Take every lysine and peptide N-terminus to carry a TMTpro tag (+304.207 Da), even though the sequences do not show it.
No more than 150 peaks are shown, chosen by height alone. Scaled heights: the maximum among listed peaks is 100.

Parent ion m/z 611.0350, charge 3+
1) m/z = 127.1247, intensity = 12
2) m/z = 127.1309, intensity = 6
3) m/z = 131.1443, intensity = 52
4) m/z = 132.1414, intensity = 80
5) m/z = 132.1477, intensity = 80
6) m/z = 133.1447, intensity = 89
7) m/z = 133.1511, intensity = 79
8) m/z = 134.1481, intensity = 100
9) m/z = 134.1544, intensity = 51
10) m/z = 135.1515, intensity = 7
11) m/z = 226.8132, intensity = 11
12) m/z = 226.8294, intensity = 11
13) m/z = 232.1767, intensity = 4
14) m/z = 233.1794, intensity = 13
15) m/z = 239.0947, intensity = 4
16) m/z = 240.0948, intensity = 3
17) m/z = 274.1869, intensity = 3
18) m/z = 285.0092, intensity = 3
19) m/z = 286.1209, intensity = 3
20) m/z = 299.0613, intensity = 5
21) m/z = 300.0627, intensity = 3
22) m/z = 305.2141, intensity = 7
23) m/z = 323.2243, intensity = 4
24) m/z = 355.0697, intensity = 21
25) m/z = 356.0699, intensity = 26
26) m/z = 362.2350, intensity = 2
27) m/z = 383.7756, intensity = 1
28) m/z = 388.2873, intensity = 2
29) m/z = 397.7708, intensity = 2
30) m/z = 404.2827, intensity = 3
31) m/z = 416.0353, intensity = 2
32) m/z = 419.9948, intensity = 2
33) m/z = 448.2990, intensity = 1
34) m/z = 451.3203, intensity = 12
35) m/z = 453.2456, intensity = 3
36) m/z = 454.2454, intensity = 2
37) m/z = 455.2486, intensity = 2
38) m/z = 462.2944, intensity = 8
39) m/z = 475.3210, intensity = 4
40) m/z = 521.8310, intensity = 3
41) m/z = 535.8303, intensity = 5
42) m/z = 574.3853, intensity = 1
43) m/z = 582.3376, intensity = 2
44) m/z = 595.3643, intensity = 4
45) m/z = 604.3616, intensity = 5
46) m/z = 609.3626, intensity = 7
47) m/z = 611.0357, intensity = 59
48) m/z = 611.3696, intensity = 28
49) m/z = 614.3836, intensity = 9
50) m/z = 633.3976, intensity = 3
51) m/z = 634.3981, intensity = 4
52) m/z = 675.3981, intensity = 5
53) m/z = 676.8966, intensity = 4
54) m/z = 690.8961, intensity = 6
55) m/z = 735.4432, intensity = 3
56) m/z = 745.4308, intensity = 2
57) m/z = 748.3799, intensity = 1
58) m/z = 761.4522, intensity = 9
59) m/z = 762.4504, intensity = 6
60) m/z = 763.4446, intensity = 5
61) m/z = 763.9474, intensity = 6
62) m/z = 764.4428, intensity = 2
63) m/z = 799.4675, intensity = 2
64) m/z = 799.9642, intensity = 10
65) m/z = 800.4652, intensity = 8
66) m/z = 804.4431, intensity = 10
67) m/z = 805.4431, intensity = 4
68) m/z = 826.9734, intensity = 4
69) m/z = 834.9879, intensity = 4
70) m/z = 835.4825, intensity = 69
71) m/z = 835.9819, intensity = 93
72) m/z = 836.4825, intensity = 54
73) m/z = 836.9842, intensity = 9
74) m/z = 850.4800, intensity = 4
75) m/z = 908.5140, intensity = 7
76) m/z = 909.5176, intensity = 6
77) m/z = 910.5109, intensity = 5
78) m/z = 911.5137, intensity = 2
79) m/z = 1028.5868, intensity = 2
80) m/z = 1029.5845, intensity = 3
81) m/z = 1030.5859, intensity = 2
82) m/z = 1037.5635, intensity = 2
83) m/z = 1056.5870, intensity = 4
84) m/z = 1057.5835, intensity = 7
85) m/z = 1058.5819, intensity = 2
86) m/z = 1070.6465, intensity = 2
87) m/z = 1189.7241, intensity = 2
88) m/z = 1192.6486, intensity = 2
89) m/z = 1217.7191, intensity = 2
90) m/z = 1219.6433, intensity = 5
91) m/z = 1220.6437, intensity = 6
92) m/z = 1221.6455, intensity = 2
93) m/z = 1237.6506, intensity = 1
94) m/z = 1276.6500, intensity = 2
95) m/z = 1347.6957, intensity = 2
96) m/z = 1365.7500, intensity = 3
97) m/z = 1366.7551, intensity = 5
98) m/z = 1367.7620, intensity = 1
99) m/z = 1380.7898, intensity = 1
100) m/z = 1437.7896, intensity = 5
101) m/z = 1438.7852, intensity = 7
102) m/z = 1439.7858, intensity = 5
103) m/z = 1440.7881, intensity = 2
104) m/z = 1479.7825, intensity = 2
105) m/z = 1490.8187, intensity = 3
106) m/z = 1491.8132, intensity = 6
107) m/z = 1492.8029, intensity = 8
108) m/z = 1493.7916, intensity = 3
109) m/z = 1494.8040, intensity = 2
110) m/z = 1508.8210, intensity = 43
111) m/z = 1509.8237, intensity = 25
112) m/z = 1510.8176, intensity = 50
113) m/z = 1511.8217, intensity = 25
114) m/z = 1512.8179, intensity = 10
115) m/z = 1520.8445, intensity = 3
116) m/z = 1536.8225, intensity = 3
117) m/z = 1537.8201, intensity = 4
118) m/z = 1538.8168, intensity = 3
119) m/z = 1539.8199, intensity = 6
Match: GKEFFYK
P(correct): 0.90
Alternatives: none close
Chemical formula: C70[13C]21H138N12[15N]6O20; Calculated mass: 1830.0861 Da; Precursor mass error: -1.6 ppm; Bond coverage: 6 of 6; From protein: EcxA zinc-binding domain-containing protein (Bd3137, Q6MIL8); Residues: 422-428; Organism: Bdellovibrio bacteriovorus; Neutral mass: 1830.083 Da
Identified fragments: 134.1481 = tag reporter; 133.1447 = tag reporter; 132.1477 = tag reporter; 132.1414 = tag reporter; 133.1511 = tag reporter; 611.0357 = prec+++; 131.1443 = tag reporter; 134.1544 = tag reporter; 611.3696 = prec+++ 13C; 127.1247 = tag reporter; 451.3203 = y1+; 761.4522 = y3+; 614.3836 = y2+; 462.2944 = b3++; 305.2141 = tag ion; 908.5140 = y4+; 609.3626 = b5++; 135.1515 = tag reporter; 127.1309 = tag reporter; 909.5176 = y4+ 13C; 762.4504 = y3+ 13C; 690.8961 = b6++; 535.8303 = b4++; 735.4432 = y6++; 1037.5635 = y5+; 362.2350 = b1+; 1070.6465 = b4+; 1189.7241 = a5+; 1217.7191 = b5+; 397.7708 = b2++; 1380.7898 = b6+

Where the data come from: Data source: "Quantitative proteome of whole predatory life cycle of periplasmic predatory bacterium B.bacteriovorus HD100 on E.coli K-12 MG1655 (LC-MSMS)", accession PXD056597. Derived from Bdellovibrio bacteriovorus HD100. Enzyme used for proteolysis: trypsin. Acquisition instrument: Orbitrap Fusion Lumos.